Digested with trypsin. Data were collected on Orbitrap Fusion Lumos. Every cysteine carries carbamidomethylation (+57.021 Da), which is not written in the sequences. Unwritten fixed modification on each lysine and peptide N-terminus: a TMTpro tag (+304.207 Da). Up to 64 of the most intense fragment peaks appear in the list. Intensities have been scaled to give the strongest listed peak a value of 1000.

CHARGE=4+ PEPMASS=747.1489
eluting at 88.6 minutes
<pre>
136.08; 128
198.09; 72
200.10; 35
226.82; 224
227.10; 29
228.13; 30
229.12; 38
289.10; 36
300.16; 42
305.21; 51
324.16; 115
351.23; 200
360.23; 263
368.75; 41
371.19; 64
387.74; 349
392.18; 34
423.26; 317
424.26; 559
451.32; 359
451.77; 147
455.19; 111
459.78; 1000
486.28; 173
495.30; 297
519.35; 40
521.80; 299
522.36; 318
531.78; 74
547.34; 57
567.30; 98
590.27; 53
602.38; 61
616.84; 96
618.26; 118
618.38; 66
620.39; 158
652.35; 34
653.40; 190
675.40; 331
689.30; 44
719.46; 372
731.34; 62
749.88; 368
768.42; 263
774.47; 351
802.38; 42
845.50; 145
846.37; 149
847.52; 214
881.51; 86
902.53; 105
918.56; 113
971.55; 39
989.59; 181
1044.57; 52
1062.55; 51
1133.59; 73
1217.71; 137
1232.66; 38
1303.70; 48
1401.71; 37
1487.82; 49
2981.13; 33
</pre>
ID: ELAGVAGCAVAIAPPEMYIDMAK
Confidence in the match: 0.99
Modified residues: only the fixed ones; Formula: C120[13C]14H219N27[15N]4O38S3; Calculated mass: 2984.5671 Da; Mass error: -0.2 ppm; Matched intensity: 38%; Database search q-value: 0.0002; Observed mass: 2984.566 Da
Annotated peaks: imm Y (136.08), int. AGV (228.13), int. AGC (289.10), whole tag (305.21), int. PPE (324.16), int. YID (392.18), y1 (451.32), int. PPEM (455.19), a2 (519.35), y2 (522.36), b2 (547.34), int. PPEMY (618.26), b3 (618.38), y3 (653.40), b4 (675.40), int. PPEMYI (731.34), y10++ (749.88), y4 (768.42), b5 (774.47), b6 (845.50), y5 (881.51), b7 (902.53), y6 (1044.57), b8 (1062.55), b9 (1133.59), b10 (1232.66), b11 (1303.70), y9 (1401.71), b13 (1487.82)